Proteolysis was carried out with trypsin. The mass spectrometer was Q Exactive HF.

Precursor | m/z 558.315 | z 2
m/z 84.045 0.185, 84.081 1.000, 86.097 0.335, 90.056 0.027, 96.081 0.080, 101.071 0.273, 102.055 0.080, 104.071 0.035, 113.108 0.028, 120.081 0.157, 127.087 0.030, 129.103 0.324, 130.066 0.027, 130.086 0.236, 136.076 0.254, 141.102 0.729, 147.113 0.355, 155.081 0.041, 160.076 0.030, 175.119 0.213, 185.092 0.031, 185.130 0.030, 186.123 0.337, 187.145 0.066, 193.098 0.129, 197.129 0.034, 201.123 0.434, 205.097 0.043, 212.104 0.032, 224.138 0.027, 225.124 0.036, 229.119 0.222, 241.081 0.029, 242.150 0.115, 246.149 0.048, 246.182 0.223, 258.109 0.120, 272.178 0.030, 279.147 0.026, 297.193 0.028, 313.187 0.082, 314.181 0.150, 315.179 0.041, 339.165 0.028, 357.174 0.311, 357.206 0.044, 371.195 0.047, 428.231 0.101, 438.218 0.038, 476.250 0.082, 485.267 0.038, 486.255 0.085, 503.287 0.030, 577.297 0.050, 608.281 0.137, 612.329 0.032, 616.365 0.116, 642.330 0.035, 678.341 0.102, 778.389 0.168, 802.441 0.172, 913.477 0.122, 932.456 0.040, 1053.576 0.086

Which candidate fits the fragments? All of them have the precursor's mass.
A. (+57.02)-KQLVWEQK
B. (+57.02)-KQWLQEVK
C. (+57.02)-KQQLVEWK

Answer B: (+57.02)-KQWLQEVK. b and y ions matched: 5 for A, 8 for B and 5 for C.

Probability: 0.85
Other contenders: K(+57.02)QWLQEVK (confidence 0.05)
Peak assignments under the best match: Imm-K-NH3 at 84.081 | y1 at 147.113 | b1 at 186.123 | Imm-L/I at 86.097 | y1-H2O at 129.103 | int. QEV at 357.174 | Imm-Q at 101.071 | y1-NH3 at 130.086 | y2 at 246.182 | Imm-E-H2O at 84.045 | y6 at 802.441 | b2 at 314.181 | y7-NH3 at 913.477 | y5 at 616.365 | int. QWL at 428.231 | y4-NH3 at 486.255 | b7-H2O^2 at 476.250 | Imm-E at 102.055 | int. LQE at 371.195 | y3-H2O at 357.206 | b7^2 at 485.267 | y4 at 503.287 | int. QEV-H2O at 339.165